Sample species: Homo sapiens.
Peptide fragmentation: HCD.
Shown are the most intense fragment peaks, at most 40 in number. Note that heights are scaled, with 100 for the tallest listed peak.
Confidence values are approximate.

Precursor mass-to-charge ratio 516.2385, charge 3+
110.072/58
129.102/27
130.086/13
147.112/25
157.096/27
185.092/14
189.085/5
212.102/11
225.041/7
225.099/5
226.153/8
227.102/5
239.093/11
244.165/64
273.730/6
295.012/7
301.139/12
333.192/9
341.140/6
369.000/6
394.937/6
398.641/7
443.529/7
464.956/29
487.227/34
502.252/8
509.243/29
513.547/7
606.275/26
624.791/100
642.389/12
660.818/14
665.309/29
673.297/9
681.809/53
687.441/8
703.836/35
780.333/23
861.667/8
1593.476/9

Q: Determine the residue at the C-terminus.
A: It is lysine (K).

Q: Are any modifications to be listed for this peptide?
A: No, none to report.

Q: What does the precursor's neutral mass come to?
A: 1545.694 Da. Working: subtract the proton mass 1.00728 from the m/z, then multiply by 3.

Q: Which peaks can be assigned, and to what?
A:
- 129.102: y1-H2O
- 130.086: y1-NH3
- 147.112: y1
- 157.096: a2
- 185.092: b2
- 212.102: internal PN
- 226.153: y2-H2O
- 227.102: internal PE
- 244.165: y2
- 487.227: y12³⁺
- 502.252: y4
- 624.791: y10²⁺
- 665.309: y5
- 673.297: y11-NH3²⁺
- 681.809: y11²⁺
- 780.333: y6

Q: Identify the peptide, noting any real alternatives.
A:
  SPNPENKDYEEPK - almost certain, 99%